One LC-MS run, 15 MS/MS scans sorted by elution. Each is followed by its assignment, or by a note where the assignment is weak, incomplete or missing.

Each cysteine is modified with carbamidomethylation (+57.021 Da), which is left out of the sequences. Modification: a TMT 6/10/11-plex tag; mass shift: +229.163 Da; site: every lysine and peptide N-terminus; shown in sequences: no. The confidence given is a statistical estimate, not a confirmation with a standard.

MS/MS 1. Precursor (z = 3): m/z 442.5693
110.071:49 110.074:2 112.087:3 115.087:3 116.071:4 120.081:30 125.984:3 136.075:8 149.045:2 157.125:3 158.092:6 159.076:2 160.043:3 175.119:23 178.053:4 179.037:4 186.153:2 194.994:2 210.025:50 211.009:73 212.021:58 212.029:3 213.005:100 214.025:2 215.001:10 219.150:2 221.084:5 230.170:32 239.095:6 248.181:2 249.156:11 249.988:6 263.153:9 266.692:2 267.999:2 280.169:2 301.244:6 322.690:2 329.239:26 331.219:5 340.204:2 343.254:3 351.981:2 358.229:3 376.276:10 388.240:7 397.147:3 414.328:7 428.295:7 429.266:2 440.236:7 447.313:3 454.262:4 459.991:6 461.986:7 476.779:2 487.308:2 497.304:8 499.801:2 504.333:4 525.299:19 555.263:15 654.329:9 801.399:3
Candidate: TGHFVDQHR
Probability: 99%
Competing matches: -
Formula: C55[13C]4H89N18[15N]O16; Error: +1.6 ppm
Explained peaks:
| m/z | ion |
|---|---|
| 110.071 | imm H |
| 230.170 | tag ion |
| 120.081 | imm F |
| 175.119 | y1 |
| 525.299 | b3 |
| 555.263 | y4 |
| 263.153 | b3^2 |
| 654.329 | y5 |
| 497.304 | a3 |
| 388.240 | b2 |
| 440.236 | y3 |
| 158.092 | y1-NH3 |
| 331.219 | b1 |
| 112.087 | imm R-NH3 |
| 801.399 | y6 |

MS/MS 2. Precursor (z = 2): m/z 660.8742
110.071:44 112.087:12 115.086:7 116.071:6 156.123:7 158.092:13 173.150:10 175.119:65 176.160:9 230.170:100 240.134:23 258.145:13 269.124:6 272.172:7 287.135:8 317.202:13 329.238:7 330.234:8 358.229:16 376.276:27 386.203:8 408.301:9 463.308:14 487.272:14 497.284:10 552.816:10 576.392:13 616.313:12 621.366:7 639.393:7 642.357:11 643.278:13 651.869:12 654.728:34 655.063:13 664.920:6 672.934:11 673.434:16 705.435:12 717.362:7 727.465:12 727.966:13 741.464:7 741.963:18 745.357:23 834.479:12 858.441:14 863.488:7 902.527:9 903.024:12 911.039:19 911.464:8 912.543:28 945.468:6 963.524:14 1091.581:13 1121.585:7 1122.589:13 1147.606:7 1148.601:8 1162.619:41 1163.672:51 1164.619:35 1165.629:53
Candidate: QEEELSK
Probability: 99%
Competing matches: -
Formula: C51[13C]8H99N11[15N]2O20; Error: +0.0 ppm
Explained peaks:
| m/z | ion |
|---|---|
| 230.170 | tag ion |
| 376.276 | y1 |
| 745.357 | b4 |
| 358.229 | b1 |
| 463.308 | y2 |
| 487.272 | b2 |
| 858.441 | b5 |
| 963.524 | y6 |
| 576.392 | y3 |
| 616.313 | b3 |
| 705.435 | y4 |
| 834.479 | y5 |
| 651.869 | p-H2O^2 |
| 330.234 | a1 |
| 717.362 | a4 |
| 945.468 | b6 |

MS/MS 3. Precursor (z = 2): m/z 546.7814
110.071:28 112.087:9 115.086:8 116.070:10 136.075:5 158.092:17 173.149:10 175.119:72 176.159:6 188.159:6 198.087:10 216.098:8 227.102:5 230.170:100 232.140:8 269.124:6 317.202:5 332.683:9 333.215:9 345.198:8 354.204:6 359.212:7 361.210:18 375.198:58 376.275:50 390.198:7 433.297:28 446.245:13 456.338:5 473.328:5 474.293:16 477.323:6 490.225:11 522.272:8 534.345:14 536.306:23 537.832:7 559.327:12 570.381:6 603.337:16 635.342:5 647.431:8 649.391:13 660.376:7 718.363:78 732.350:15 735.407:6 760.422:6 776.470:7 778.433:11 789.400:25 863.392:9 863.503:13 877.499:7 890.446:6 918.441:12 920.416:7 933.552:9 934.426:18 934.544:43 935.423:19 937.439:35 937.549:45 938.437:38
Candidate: MIEDAER
Probability: 99%
Competing matches: -
Formula: C42[13C]4H78N11[15N]O16S; Error: -0.1 ppm
Explained peaks:
| m/z | ion |
|---|---|
| 230.170 | tag ion |
| 718.363 | b4 |
| 175.119 | y1 |
| 375.198 | y3 |
| 789.400 | b5 |
| 361.210 | b1 |
| 158.092 | y1-NH3 |
| 474.293 | b2 |
| 603.337 | b3 |
| 732.350 | y6 |
| 918.441 | b6 |
| 490.225 | y4 |
| 112.087 | imm R-NH3 |
| 333.215 | a1 |
| 890.446 | a6 |

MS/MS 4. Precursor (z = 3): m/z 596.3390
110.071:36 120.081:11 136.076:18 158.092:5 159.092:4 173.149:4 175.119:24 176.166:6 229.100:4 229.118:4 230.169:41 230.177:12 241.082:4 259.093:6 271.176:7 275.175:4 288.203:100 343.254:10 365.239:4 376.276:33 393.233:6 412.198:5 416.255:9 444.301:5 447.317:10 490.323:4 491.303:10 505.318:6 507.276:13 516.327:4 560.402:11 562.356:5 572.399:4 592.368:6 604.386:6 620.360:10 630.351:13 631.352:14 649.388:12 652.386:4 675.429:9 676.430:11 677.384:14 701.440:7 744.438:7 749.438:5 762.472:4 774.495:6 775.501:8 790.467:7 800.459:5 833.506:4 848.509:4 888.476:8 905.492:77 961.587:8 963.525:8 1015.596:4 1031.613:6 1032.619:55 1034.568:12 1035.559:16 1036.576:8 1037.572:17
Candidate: QICLSGLHSWK
Probability: 85%
Competing matches: -
Formula: C75[13C]8H133N19[15N]2O20S; Error: -0.8 ppm
Explained peaks:
| m/z | ion |
|---|---|
| 230.169 | tag ion |
| 110.071 | imm H |
| 376.276 | y1 |
| 631.352 | b3 |
| 649.388 | y3 |
| 888.476 | b6 |
| 744.438 | b4 |
| 562.356 | y2 |
| 159.092 | imm W |

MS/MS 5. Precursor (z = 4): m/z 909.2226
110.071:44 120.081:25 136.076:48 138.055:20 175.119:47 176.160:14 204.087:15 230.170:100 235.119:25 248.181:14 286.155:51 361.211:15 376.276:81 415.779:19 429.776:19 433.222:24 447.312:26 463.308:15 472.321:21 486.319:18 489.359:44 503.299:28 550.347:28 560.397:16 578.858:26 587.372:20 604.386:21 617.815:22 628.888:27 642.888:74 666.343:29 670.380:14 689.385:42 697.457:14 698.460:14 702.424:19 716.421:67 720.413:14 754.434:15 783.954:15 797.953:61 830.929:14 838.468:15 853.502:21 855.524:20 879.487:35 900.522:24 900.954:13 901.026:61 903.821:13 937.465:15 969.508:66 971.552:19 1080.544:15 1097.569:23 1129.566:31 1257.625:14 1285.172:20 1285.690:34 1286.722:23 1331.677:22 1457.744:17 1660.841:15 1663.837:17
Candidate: KSPSIQGQFYYITDDTPHQSYDDLK
Probability: 99%
Competing matches: -
Formula: C156[13C]12H252N35[15N]3O51; Error: +0.2 ppm
Explained peaks:
| m/z | ion |
|---|---|
| 230.170 | tag ion |
| 376.276 | y1 |
| 642.888 | b8^2 |
| 716.421 | b9^2 |
| 969.508 | y6 |
| 797.953 | b10^2 |
| 136.076 | imm Y |
| 489.359 | y2 |
| 110.071 | imm H |
| 879.487 | b11^2 |
| 666.343 | y9^2 |
| 550.347 | b6^2 |
| 578.858 | b7^2 |
| 235.119 | int(PH) |
| 120.081 | imm F |
| 1097.569 | y7 |
| 617.815 | y8^2 |
| 1331.677 | y9 |
| 604.386 | y3 |
| 429.776 | b4^2 |
| 486.319 | b5^2 |
| 1080.544 | y7-NH3 |

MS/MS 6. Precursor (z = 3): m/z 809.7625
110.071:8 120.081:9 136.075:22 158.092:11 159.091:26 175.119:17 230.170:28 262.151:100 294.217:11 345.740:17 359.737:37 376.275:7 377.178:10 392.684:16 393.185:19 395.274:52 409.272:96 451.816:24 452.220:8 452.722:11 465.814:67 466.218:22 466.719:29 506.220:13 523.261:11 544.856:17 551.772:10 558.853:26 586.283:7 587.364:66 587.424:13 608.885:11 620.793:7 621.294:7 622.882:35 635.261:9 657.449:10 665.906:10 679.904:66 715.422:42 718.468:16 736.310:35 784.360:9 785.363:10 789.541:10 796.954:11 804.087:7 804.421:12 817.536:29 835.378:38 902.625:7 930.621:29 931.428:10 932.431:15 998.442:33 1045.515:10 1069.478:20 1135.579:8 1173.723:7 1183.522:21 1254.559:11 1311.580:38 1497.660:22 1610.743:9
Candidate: KMVIWGANAYVTEEDSR
Probability: 99%
Competing matches: -
Formula: C102[13C]8H173N25[15N]2O32S; Error: -0.5 ppm
Explained peaks:
| m/z | ion |
|---|---|
| 262.151 | y2 |
| 409.272 | b3^2 |
| 465.814 | b4^2 |
| 679.904 | b8^2 |
| 587.364 | b6^2 |
| 715.422 | b9^2 |
| 835.378 | y7 |
| 1311.580 | y12 |
| 359.737 | b2^2 |
| 622.882 | b7^2 |
| 736.310 | y6 |
| 998.442 | y8 |
| 817.536 | b3 |
| 930.621 | b4 |
| 230.170 | tag ion |
| 558.853 | b5^2 |
| 159.091 | imm W |
| 1497.660 | y13 |
| 136.075 | imm Y |
| 1183.522 | y10 |
| 1069.478 | y9 |
| 175.119 | y1 |
| 718.468 | b2 |
| 506.220 | y4 |
| 587.424 | b1 |
| 804.421 | p-NH3^3+i |
| 1254.559 | y11 |
| 796.954 | b10^2 |
| 158.092 | y1-NH3 |
| 294.217 | b1^2 |
| 789.541 | a3 |
| 377.178 | y3 |
| 1610.743 | y14 |
| 635.261 | y5 |
| 902.625 | a4 |
| 804.087 | p-NH3^3 |
| 1173.723 | b6 |

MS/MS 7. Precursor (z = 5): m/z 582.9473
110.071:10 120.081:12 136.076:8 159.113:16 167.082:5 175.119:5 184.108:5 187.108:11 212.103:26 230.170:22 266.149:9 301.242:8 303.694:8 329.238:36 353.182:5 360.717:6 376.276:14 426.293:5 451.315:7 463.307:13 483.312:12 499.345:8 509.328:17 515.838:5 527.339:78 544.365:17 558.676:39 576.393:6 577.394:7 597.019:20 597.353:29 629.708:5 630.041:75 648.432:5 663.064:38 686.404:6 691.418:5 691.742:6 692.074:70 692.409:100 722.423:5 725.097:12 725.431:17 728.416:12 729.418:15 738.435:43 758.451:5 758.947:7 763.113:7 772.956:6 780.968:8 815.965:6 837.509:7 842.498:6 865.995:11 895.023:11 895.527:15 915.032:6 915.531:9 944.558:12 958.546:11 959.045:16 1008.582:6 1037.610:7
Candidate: VPTPNVSVVDLTCRLEKPAK
Probability: 99%
Competing matches: -
Formula: C121[13C]12H227N30[15N]3O36S; Error: +0.7 ppm
Explained peaks:
| m/z | ion |
|---|---|
| 692.409 | y14^3+i |
| 527.339 | b3 |
| 630.041 | y12^3 |
| 692.074 | y14^3 |
| 738.435 | b5 |
| 558.676 | y10^3 |
| 663.064 | y13^3 |
| 329.238 | b1 |
| 597.353 | y11^3+i |
| 212.103 | int(PN) |
| 230.170 | tag ion |
| 597.019 | y11^3 |
| 509.328 | b3-H2O |
| 544.365 | y3 |
| 725.431 | y15^3+i |
| 159.113 | int(VS-CO) |
| 895.527 | y11^2+i |
| 376.276 | y1 |
| 944.558 | y12^2 |
| 725.097 | y15^3 |
| 187.108 | int(VS) |
| 895.023 | y11^2 |
| 499.345 | a3 |
| 301.242 | a1 |
| 780.968 | y9^2 |
| 763.113 | y16^3 |
| 837.509 | b6 |
| 451.315 | y4^2 |
| 1037.610 | y14^2 |
| 184.108 | int(PN-CO) |
| 426.293 | b2 |
| 515.838 | y5^2 |

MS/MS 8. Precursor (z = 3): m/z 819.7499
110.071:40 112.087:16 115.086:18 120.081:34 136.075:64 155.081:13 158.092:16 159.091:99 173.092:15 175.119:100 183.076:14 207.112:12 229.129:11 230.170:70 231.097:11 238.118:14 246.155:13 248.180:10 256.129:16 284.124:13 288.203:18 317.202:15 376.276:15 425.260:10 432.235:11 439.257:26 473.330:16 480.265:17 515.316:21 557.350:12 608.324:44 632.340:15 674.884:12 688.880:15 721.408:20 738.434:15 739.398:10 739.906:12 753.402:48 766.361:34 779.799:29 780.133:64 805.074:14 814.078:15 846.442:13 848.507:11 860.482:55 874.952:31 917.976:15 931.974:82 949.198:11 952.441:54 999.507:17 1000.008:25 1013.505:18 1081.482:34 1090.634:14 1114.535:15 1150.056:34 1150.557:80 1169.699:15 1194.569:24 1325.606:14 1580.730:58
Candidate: SYQLRPGTMIEWGNYWAR
Probability: 99%
Competing matches: -
Formula: C110[13C]4H166N29[15N]O29S; Error: +0.7 ppm
Explained peaks:
| m/z | ion |
|---|---|
| 175.119 | y1 |
| 159.091 | imm W |
| 931.974 | b14^2 |
| 230.170 | tag ion |
| 136.075 | imm Y |
| 1580.730 | y13 |
| 860.482 | b5-NH3 |
| 952.441 | y7 |
| 753.402 | b11^2 |
| 608.324 | b3 |
| 766.361 | y6 |
| 1081.482 | y8 |
| 874.952 | b13^2 |
| 439.257 | b5^2 |
| 1194.569 | y9 |
| 721.408 | b4 |
| 1013.505 | b15^2 |
| 480.265 | b2 |
| 256.129 | int(PGT) |
| 112.087 | imm R-NH3 |
| 158.092 | y1-NH3 |
| 632.340 | b9^2 |
| 814.078 | p-NH3^3 |
| 688.880 | b10^2 |
| 317.202 | b1 |
| 1325.606 | y10 |
| 238.118 | int(PGT-H2O) |
| 155.081 | int(PG) |
| 846.442 | b12^2 |
| 246.155 | y2 |
| 229.129 | y2-NH3 |
| 432.235 | y3 |

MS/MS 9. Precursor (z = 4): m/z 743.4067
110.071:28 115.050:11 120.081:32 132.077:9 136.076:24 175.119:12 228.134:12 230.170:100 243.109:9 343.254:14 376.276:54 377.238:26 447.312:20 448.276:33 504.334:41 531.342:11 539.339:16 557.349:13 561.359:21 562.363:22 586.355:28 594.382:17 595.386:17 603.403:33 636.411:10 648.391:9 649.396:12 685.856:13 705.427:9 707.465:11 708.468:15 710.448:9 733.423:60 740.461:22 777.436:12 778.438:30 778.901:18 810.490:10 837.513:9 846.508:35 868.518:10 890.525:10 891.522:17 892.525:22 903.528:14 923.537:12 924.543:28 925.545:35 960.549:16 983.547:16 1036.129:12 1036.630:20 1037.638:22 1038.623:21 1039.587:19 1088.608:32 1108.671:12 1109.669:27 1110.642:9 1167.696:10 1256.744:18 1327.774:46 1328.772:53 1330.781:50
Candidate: IGWFLGGQLNVSVNCLDQHVQK
Probability: 99%
Competing matches: -
Formula: C128[13C]8H214N34[15N]2O36S; Error: +0.9 ppm
Explained peaks:
| m/z | ion |
|---|---|
| 230.170 | tag ion |
| 733.423 | b4 |
| 376.276 | y1 |
| 504.334 | y2 |
| 846.508 | b5 |
| 603.403 | y3 |
| 120.081 | imm F |
| 1088.608 | b8 |
| 110.071 | imm H |
| 586.355 | b3 |
| 740.461 | y4 |
| 778.901 | y11^2 |
| 983.547 | y6 |
| 960.549 | b7 |
| 343.254 | b1 |
| 903.528 | b6 |
| 685.856 | y9^2 |
| 228.134 | int(LGG) |
| 868.518 | y5 |
| 705.427 | a4 |
| 243.109 | int(GGQ) |
Further peaks fit a co-eluting peptide: FAISELFAK [z=2] - y2 447.312, b2 448.276, b3 561.359, y3 594.382, b4 648.391, y4 707.465, b5 777.436, y6 923.537, y7 1036.630

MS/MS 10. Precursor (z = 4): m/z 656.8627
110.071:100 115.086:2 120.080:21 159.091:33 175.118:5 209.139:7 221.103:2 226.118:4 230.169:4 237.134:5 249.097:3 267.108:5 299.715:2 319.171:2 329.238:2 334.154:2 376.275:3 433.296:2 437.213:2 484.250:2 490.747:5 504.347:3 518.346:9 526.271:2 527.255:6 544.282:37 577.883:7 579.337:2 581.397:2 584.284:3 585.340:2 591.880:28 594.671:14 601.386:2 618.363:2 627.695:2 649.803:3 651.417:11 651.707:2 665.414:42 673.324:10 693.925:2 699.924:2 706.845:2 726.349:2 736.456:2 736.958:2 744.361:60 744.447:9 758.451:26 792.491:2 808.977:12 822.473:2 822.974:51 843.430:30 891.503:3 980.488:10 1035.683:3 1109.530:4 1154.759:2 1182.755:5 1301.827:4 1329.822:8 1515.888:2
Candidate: VLRPGGLLFFWEHVAEPQGSR
Probability: 99%
Competing matches: -
Formula: C120[13C]4H187N32[15N]O30; Error: -0.4 ppm
Explained peaks:
| m/z | ion |
|---|---|
| 110.071 | imm H |
| 744.361 | y7 |
| 822.974 | b12^2 |
| 665.414 | b10^2 |
| 544.282 | y5 |
| 159.091 | imm W |
| 843.430 | y8 |
| 591.880 | b9^2 |
| 758.451 | b11^2 |
| 120.080 | imm F |
| 594.671 | b13^3 |
| 980.488 | y9 |
| 673.324 | y6 |
| 518.346 | b8^2 |
| 1329.822 | b10 |
| 209.139 | int(HV-CO) |
| 527.255 | y5-NH3 |
| 490.747 | y9^2 |
| 175.118 | y1 |
| 237.134 | int(HV) |
| 1182.755 | b9 |
| 267.108 | int(EH) |
| 230.169 | tag ion |
| 226.118 | int(PQ) |
| 1109.530 | y10 |
| 1301.827 | a10 |
| 1035.683 | b8 |
| 891.503 | b13^2 |
| 249.097 | int(EH-H2O) |
| 792.491 | b6-NH3 |
| 329.238 | b1 |
| 319.171 | y3 |
| 585.340 | int(PGGLLF) |
| 299.715 | b3^2 |
| 1515.888 | b11 |
| 437.213 | int(EHVA) |
| 526.271 | y5-H2O |
| 581.397 | b3-NH3 |
| 627.695 | b14^3 |
| 726.349 | y7-H2O |
| 334.154 | int(FW) |
| 1154.759 | a9 |

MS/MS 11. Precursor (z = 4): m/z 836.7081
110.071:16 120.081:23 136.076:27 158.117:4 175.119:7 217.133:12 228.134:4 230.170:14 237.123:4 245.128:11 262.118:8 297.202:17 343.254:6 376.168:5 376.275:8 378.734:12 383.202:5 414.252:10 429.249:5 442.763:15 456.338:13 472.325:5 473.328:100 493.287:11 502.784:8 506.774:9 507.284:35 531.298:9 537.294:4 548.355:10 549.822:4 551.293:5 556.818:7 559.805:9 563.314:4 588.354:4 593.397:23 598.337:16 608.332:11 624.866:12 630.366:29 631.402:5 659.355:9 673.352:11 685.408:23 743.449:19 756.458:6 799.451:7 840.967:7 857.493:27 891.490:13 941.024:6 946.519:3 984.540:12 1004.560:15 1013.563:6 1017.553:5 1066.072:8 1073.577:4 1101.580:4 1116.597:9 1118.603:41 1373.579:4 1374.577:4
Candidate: LLHYAGEVTYSVTGFLDKNNDLLFR
Probability: 99%
Competing matches: -
Formula: C149[13C]8H241N35[15N]2O43; Error: +0.4 ppm
Explained peaks:
| m/z | ion |
|---|---|
| 507.284 | b7^2 |
| 136.076 | imm Y |
| 120.081 | imm F |
| 593.397 | b3 |
| 297.202 | b3^2 |
| 110.071 | imm H |
| 598.337 | b9-H2O^2 |
| 442.763 | b6^2 |
| 230.170 | tag ion |
| 891.490 | y13^2 |
| 456.338 | b2 |
| 378.734 | b4^2 |
| 984.540 | y15^2 |
| 624.866 | y8^2 |
| 414.252 | b5^2 |
| 548.355 | y4 |
| 1116.597 | y17^2 |
| 1066.072 | y16^2 |
| 175.119 | y1 |
| 556.818 | b8^2 |
| 840.967 | y12^2 |
| 756.458 | b4 |
| 941.024 | y14^2 |
| 343.254 | b1 |
| 1013.563 | b7 |
Further peaks fit a co-eluting peptide: DSVVLNFNPFMAFNPDPK [z=3] - y1 376.275, y2 473.328, b3 531.298, y3 588.354, b4 630.366, y4 685.408, b5 743.449, y5 799.451, b6 857.493, y6 946.519, b7 1004.560, y7 1017.553, b8 1118.603

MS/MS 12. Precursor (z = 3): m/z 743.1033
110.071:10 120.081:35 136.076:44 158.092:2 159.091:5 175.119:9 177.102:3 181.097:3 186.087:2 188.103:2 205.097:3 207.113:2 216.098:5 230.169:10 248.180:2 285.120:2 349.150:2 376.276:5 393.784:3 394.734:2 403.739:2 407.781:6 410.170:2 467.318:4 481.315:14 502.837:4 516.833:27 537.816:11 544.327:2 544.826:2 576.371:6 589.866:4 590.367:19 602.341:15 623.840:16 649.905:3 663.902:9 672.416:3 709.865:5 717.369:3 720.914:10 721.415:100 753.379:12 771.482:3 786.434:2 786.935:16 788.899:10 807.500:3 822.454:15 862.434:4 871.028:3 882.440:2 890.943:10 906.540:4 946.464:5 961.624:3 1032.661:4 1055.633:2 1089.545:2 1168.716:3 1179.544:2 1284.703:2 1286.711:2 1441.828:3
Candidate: KNIFIIFYQGEQLR
Probability: 90%
Competing matches: -
Formula: C100[13C]8H169N23[15N]2O25; Error: -2.2 ppm
Explained peaks:
| m/z | ion |
|---|---|
| 136.076 | imm Y |
| 120.081 | imm F |
| 481.315 | b4^2 |
| 230.169 | tag ion |
| 175.119 | y1 |
| 407.781 | b3^2 |
| 961.624 | b4 |
| 158.092 | y1-NH3 |
| 349.150 | int(YQG) |

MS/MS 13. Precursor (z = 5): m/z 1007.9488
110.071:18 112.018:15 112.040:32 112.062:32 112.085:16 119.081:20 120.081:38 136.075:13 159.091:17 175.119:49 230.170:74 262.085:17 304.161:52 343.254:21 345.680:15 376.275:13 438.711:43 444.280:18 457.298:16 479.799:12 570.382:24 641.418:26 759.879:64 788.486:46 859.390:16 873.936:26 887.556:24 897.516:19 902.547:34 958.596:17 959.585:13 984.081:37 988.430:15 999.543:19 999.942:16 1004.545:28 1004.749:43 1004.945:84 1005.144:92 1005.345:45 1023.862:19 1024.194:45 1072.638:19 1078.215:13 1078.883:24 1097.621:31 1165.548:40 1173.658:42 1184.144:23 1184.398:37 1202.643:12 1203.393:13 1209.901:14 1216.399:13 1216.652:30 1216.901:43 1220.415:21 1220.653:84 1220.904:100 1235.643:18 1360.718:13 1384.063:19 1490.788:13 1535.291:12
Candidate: LNLAFVANLFNKYPALTKPENQDIDWTLLEGETREER
Probability: 90%
Competing matches: -
Formula: C220[13C]12H363N54[15N]3O67; Error: +0.3 ppm
Explained peaks:
| m/z | ion |
|---|---|
| 1005.144 | p-NH3^5+3i |
| 1004.945 | p-NH3^5+2i |
| 230.170 | tag ion |
| 759.879 | y12^2 |
| 304.161 | y2 |
| 175.119 | y1 |
| 788.486 | b5 |
| 1024.194 | y24^3+i |
| 1004.749 | p-NH3^5+i |
| 438.711 | y7^2 |
| 1165.548 | y19^2 |
| 120.081 | imm F |
| 984.081 | b13^2 |
| 902.547 | b12^2 |
| 1004.545 | p-NH3^5 |
| 641.418 | b4 |
| 873.936 | y14^2 |
| 887.556 | b6 |
| 570.382 | b3 |
| 343.254 | b1 |
| 1023.862 | y24^3 |
| 1072.638 | b8 |
| 958.596 | b7 |
| 159.091 | imm W |
| 859.390 | y7-NH3 |
| 457.298 | b2 |
| 988.430 | y8-NH3 |
| 345.680 | y5^2 |
| 136.075 | imm Y |
| 1078.215 | y25^3 |
| 1535.291 | y24^2 |

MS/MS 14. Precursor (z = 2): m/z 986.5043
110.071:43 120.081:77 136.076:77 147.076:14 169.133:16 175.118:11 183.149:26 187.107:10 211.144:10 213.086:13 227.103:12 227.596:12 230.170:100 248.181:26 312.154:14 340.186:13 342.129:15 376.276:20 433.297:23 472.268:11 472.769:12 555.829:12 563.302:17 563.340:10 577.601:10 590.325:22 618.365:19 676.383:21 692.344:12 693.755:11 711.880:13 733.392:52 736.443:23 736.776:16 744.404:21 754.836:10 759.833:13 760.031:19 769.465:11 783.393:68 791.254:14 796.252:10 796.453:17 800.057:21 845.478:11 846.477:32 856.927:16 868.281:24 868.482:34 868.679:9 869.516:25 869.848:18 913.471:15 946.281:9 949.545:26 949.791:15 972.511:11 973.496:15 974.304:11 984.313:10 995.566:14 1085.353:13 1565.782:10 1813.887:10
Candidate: FADEFNRLVEDFLQ
Probability: 90%
Competing matches: -
Formula: C88[13C]4H135N20[15N]O27; Error: -0.0 ppm
Explained peaks:
| m/z | ion |
|---|---|
| 230.170 | tag ion |
| 120.081 | imm F |
| 783.393 | b11^2 |
| 563.302 | b3 |
| 856.927 | b12^2 |
| 913.471 | b13^2 |
| 147.076 | y1 |
| 692.344 | b4 |
| 1565.782 | b11 |

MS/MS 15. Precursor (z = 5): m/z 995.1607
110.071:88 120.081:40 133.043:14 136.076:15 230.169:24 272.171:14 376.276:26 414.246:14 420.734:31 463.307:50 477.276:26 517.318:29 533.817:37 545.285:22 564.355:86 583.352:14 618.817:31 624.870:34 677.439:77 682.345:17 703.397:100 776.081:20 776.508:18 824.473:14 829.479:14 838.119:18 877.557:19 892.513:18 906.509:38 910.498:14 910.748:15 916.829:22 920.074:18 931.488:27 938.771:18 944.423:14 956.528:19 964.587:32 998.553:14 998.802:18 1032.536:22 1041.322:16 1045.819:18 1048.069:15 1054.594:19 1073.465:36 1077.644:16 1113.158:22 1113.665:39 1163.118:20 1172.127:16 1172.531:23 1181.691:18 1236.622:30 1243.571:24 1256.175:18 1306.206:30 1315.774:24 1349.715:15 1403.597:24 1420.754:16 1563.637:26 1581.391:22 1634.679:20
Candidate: LLSHCLLVTLASHHPADFTPAVHASLDKFLASVSTVLTSK
Probability: 45%
Competing matches: LLSHCLLVTLASHHPADFTPAVHASLDKFIASVSTVLTSK (45%)
The sequence fits with Ile and with Leu.
Explained peaks (top candidate):
| m/z | ion |
|---|---|
| 110.071 | imm H |
| 564.355 | y3 |
| 677.439 | y4 |
| 463.307 | y2 |
| 120.081 | imm F |
| 1113.665 | y17^2+i |
| 906.509 | b14^2 |
| 533.817 | b7^2 |
| 624.870 | b9-H2O^2 |
| 964.587 | y7 |
| 420.734 | b5^2 |
| 477.276 | b6^2 |
| 376.276 | y1 |
| 230.169 | tag ion |
| 1113.158 | y17^2 |
| 1163.118 | b19-H2O^2 |
| 877.557 | y6 |
| 920.074 | y13^2 |
| 1256.175 | b21^2 |
| 1181.691 | y18^2 |
| 776.508 | y5 |
| 1077.644 | y16^2 |
| 1172.127 | b19^2 |
| 1048.069 | b17^2 |
| 583.352 | b8^2 |
| 133.043 | imm C(cam) |
Further peaks fit a co-eluting peptide: SSLWPMTFGLACCAVEMMHMAAPR [z=3] - y2 272.171, y4 414.246, b3 517.318, y5 545.285, y6 682.345, b4 703.397, b6 931.488, y8 944.423, b7 1032.536, y9 1073.465, y10 1172.531, b9 1236.622, y11 1243.571, b10 1349.715, y12 1403.597, b11 1420.754, y13 1563.637, y14 1634.679

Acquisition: Sample species: Mus musculus. Tissue-resolved proteome and N-glycoproteome atlas of adult male and female C57BL/6N mice across many tissues. Each tissue was analysed as a TMT 11-plex set of five males and five females plus a pooled reference. Sample conditions: strain: C57BL/6N; sex: male and female mixed in TMT set. The peptides result from digestion with trypsin. The fragmentation method was HCD, and the measurements were made on Orbitrap Exploris 240.